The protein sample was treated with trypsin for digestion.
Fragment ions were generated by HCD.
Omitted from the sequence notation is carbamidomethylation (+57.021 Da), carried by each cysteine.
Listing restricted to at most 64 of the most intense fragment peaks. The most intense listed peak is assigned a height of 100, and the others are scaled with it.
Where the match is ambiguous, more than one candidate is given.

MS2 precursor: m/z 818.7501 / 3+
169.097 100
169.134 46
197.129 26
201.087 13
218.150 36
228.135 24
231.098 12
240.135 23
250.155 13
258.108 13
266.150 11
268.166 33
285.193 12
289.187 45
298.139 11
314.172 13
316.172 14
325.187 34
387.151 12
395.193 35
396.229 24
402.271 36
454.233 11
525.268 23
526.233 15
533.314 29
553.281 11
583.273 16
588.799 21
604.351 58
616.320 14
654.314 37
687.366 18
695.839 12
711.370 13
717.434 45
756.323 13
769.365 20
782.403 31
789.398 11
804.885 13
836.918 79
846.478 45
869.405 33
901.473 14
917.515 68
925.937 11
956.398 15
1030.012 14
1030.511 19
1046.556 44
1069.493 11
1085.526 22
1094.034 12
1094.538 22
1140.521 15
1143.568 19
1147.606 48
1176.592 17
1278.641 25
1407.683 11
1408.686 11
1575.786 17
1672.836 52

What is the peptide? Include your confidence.
APVQEEKPPAEMTEAEIAMLAAK
Estimated confidence: 0.99
Competing matches: none in contention

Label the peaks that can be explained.
169.10: b2, 836.92: y16++, 917.52: y9, 604.35: y6, 1672.84: y16, 1147.61: y11, 169.13: PV-CO internal, 846.48: y8, 717.43: y7, 289.19: y3, 1046.56: y10, 654.31: b6, 402.27: y4, 218.15: y2, 395.19: PPAE internal, 325.19: PVQ internal, 869.41: b16++, 268.17: b3, 782.40: b7, 533.31: y5, 197.13: PV internal, 1278.64: y12, 396.23: b4, 228.14: VQ internal, 525.27: b5, 1094.54: y20++ iso1, 1085.53: y20-NH3++, 588.80: b11++, 769.37: b14++, 1030.51: y19++ iso1, 1143.57: y21++, 1176.59: b11, 1575.79: y15, 583.27: PVQEE internal, 526.23: PPAEM internal, 316.17: IAM internal, 1030.01: y19++, 258.11: QE internal, 250.16: b3-H2O, 201.09: AE internal, 711.37: PVQEEK internal, 314.17: AEI internal, 804.89: b15++, 695.84: b13-H2O++, 231.10: TE internal, 387.15: QEE internal, 1094.03: y20++, 454.23: PVQE internal, 1408.69: b13, 1407.68: y13, 298.14: PAE internal, 266.15: PPA internal

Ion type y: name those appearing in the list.
y2, y3, y4, y5, y6, y7, y8, y9, y10, y11, y12, y13, y15, y16, y19, y20 and y21.

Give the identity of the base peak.
m/z 169.097 is labelled b2, which refers to the first 2 residues (AP), charge 1+.

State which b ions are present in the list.
b2, b3, b4, b5, b6, b7, b11, b13, b14, b15 and b16.

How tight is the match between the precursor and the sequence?
Calculated m/z: 818.7467; error: +4.2 ppm.